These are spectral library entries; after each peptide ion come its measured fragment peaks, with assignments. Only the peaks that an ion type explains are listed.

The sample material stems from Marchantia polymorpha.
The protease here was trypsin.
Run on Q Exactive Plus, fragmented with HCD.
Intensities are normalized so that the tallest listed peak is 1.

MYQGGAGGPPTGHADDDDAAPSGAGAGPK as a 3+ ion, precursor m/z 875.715
101.071 0.29 immonium Q
104.053 0.11 immonium M
136.075 0.18 immonium Y
243.108 0.08 internal QGG
244.164 0.07 y2
267.116 0.65 a2
292.128 0.20 internal YQ
295.110 0.21 b2
301.185 0.12 y3
314.143 0.05 internal QGGA
371.197 0.30 y9^2+
372.225 0.06 y4
423.167 0.12 b3
429.244 0.13 y5
557.301 0.10 y7
644.335 0.14 y8
741.386 1.00 y9
812.417 0.20 y10
883.456 0.12 y11
903.883 0.07 y20^2+
952.421 0.64 y21^2+
980.927 0.17 y22^2+
998.503 0.08 y12
1009.450 0.42 y23^2+
1044.950 0.23 y24^2+
1073.463 0.22 y25^2+
1092.960 0.13 y26-H2O^2+
1101.984 0.82 y26^2+
1113.503 0.12 y13
1157.496 0.27 y27-NH3^2+
1343.568 0.07 y15
1414.596 0.09 y16
Match confidence: 0.99

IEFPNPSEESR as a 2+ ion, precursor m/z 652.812
120.081 0.25 immonium F
175.119 0.11 y1
215.139 0.38 a2
243.133 0.96 b2
262.151 0.09 y2
352.663 0.07 y6^2+
359.170 0.06 internal FPN
390.201 0.07 b3
458.211 0.37 y8^2+
531.745 0.50 y9^2+
704.318 0.68 y6
818.361 0.18 y7
915.414 1.00 y8
1062.482 0.30 y9
Match confidence: 0.99

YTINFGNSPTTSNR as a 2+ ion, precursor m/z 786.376
120.081 0.07 immonium F
136.075 0.36 immonium Y
175.118 0.18 y1
187.143 0.05 internal TI-CO
215.139 0.05 internal TI
228.134 0.16 internal IN
234.123 0.11 internal NF-CO
237.122 0.24 a2
247.107 0.26 b2-H2O
262.118 0.09 internal NF
265.117 0.39 b2
289.162 0.06 y2
329.181 0.09 internal TIN
360.190 0.23 b3-H2O
376.192 0.11 y3
477.239 0.06 y4
492.243 0.09 b4
532.244 0.04 y10-NH3^2+
611.318 0.04 a5
639.307 0.05 b5
658.311 0.04 y6-NH3
675.341 0.53 y6
762.373 0.27 y7
777.374 0.11 precursor-H2O^2+
777.867 0.07 precursor-NH3^2+
876.415 0.22 y8
933.435 1.00 y9
1080.504 0.52 y10
1177.518 0.07 y11-NH3
1194.549 0.61 y11
1307.618 0.13 y12
Match confidence: 0.99